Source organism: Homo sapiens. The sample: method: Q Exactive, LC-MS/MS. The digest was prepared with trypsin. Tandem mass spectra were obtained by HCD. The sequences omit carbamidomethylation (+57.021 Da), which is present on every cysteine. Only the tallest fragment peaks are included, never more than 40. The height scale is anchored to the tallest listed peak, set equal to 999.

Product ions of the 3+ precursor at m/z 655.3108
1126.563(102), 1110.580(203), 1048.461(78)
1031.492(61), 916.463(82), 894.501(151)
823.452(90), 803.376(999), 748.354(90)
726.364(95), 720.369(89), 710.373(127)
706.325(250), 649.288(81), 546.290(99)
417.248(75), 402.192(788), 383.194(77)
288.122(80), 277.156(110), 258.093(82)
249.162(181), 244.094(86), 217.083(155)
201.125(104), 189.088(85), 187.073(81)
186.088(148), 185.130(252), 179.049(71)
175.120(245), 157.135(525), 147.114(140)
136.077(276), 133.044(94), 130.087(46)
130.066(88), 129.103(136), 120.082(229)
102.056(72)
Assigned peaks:
ion	m/z
y1	175.120
y3	417.248
y4	546.290
y5	706.325
y6	803.376
y6²⁺	402.192
y7	916.463
y8	1031.492
b2	277.156
b5	649.288
b6	748.354
b9	1048.461
a2	249.162
internal NA	186.088
internal AD	187.073
internal DQ	244.094
internal PC	258.093
immonium E	102.056
immonium C(cam)	133.044
immonium Y	136.077
Putative IDs:
  YLEDQVNADLPCEIER - 99%
Molecular formula: C83H130N22O31S
Calculated monoisotopic mass: 1962.8993 Da
Explained intensity: 58%
Organism: Homo sapiens
Stretches of unproven order: Y1-L2, E3-Q5, N7-A8, I14-E15